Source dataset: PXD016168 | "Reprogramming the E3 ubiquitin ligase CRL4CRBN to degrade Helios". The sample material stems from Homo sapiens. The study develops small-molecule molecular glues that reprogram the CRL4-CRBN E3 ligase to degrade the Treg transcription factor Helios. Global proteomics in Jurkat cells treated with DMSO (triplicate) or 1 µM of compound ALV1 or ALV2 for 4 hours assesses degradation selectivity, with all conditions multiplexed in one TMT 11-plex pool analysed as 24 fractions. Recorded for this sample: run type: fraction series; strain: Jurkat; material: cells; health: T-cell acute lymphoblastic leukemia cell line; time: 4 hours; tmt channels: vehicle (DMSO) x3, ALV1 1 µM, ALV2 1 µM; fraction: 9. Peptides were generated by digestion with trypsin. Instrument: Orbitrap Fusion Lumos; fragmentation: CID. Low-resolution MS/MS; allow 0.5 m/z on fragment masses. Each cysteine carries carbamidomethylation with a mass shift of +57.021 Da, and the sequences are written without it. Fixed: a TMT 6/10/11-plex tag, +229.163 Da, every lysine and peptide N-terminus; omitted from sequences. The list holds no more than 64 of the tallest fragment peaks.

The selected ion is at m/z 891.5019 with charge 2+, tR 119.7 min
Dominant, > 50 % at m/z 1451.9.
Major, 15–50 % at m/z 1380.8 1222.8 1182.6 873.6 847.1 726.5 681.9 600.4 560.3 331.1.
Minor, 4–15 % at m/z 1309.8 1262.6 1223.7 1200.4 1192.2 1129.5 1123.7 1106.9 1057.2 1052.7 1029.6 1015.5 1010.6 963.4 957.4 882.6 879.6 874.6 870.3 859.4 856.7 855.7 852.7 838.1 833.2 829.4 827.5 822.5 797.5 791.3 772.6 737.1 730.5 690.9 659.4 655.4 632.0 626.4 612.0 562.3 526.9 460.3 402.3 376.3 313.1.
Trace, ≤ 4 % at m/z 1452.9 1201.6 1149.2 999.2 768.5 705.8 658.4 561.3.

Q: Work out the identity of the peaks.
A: [(331.1, "y4"), (402.3, "y5 +A"), (560.3, "y7 +SA"), (659.4, "y8 +V"), (730.5, "y9 +A"), (829.4, "y10 +V"), (1182.6, "y15"), (600.4, "b4"), (768.5, "b6 +PA"), (882.6, "b8 +GG"), (1052.7, "b10 +AV"), (1123.7, "b11 +A"), (1222.8, "b12 +V"), (1309.8, "b13 +S"), (1380.8, "b14 +A"), (1451.9, "b15 +A"), (313.1, "y4-H2O"), (797.5, "a7"), (561.3, "y7 isotope"), (1223.7, "b12 isotope"), (1452.9, "b15 isotope")]

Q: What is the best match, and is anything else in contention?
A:
* LASVPAGGAVAVSAAPGSA	firm